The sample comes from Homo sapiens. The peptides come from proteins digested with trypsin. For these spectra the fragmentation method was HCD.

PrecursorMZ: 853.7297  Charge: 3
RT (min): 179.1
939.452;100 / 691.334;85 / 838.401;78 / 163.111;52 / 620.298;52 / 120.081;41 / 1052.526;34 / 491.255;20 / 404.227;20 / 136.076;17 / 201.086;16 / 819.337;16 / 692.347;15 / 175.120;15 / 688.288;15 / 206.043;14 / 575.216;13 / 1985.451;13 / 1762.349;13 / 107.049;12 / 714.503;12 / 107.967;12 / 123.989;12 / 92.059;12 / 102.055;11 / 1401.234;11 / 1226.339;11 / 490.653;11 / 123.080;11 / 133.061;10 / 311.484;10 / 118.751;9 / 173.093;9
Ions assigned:
175.120,y1
404.227,y4
491.255,y5
620.298,y6
691.334,y7
838.401,y8
939.452,y9
1052.526,y10
201.086,b2
575.216,b5
688.288,b6
819.337,b7
173.093,a2
102.055,imm(E)
120.081,imm(F)
Candidate sequences:
  AEMNELMEQTSEIITFAESGTAR isolated at M+1 (prob. 0.90)
Formula: C106H172N28O41S2
Theoretical neutral mass: 2557.1676 Da
Explained intensity: 67%
Bonds covered: 12 of 22
Species: Homo sapiens
Neutral mass: 2558.167 Da (M+1 peak)
Order not shown by the fragments: A1-E2, M3-E5, E8-I13, G20-A22